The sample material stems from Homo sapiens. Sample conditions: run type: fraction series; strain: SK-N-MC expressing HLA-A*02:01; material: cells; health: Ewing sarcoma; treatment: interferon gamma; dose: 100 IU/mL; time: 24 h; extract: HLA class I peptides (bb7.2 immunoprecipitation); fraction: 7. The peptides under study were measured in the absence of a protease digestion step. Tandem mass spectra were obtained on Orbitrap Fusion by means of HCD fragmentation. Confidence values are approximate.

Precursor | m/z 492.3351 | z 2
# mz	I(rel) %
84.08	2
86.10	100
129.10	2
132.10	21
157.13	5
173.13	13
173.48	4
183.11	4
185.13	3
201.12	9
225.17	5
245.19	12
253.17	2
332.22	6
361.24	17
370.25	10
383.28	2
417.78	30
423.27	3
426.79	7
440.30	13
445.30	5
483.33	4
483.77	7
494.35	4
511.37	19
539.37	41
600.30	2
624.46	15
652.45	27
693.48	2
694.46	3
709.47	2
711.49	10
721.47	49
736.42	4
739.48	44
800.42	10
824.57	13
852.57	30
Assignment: RLLGVISLL
Confidence in the match: 99%
Modifications: none
Precursor mass error: +1.8 ppm
Explained intensity: 90%
Bond coverage: 6 of 8
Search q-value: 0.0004
Measured neutral mass: 982.656 Da
Matched peaks:
- 86.10: Imm-L/I
- 132.10: y1
- 173.13: IS-CO internal
- 183.11: IS-H2O internal
- 201.12: IS internal
- 245.19: y2
- 253.17: b2-NH3
- 332.22: y3
- 361.24: b7-H2O(2+)
- 370.25: b7(2+)
- 383.28: b3
- 417.78: b8-H2O(2+)
- 423.27: b4-NH3
- 426.79: b8(2+)
- 440.30: b4
- 445.30: y4
- 483.33: precursor-H2O(2+)
- 511.37: a5
- 539.37: b5
- 624.46: a6
- 652.45: b6
- 711.49: a7
- 721.47: b7-H2O
- 739.48: b7
- 824.57: a8
- 852.57: b8